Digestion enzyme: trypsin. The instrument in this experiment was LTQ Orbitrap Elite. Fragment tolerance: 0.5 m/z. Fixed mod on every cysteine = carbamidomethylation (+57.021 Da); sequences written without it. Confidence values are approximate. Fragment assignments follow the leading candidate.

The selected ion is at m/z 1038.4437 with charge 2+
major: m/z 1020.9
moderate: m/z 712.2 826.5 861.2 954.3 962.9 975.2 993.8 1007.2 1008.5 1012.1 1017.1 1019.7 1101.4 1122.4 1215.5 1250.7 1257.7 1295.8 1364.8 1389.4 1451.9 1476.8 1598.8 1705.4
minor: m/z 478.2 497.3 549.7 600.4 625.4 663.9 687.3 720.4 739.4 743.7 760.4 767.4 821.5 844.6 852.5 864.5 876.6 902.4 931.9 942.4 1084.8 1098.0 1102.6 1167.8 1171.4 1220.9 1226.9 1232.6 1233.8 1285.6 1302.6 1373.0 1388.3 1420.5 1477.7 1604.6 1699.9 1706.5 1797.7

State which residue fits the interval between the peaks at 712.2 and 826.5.
The observed gap, 114.3, agrees with the residue mass of asparagine (N), 114.0.

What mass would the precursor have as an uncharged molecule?
First m/z − 1.00728, then × 2: 2074.873 Da.

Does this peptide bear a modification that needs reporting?
No, nothing to report.

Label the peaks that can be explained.
478.2 = y4 | 600.4 = b6 | 625.4 = y5 | 687.3 = b7 | 712.2 = y6 | 826.5 = y7 | 861.2 = b9 | 954.3 = y8 | 975.2 = b10 | 1101.4 = y9 | 1102.6 = y9 13C | 1122.4 = b11 | 1215.5 = y10 | 1232.6 = b12-H2O | 1250.7 = b12 | 1285.6 = y11-NH3 | 1302.6 = y11 | 1364.8 = b13 | 1389.4 = y12 | 1476.8 = y13 | 1477.7 = y13 13C | 1598.8 = b15 | 1604.6 = y14 | 1699.9 = b16 | 1705.4 = y15 | 1706.5 = y15 13C | 1797.7 = b17-NH3

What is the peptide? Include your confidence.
{"VDGVTQSSSNFQNSFTDQD": 0.99}

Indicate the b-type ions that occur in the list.
b6, b7, b9, b10, b11, b12, b13, b15 and b16.

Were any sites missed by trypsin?
It has none.

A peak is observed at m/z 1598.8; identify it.
m/z 1598.8 = b15; the first 15 residues (VDGVTQSSSNFQNSF), charge 1+.

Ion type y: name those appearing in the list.
y4, y5, y6, y7, y8, y9, y10, y11, y12, y13, y14 and y15.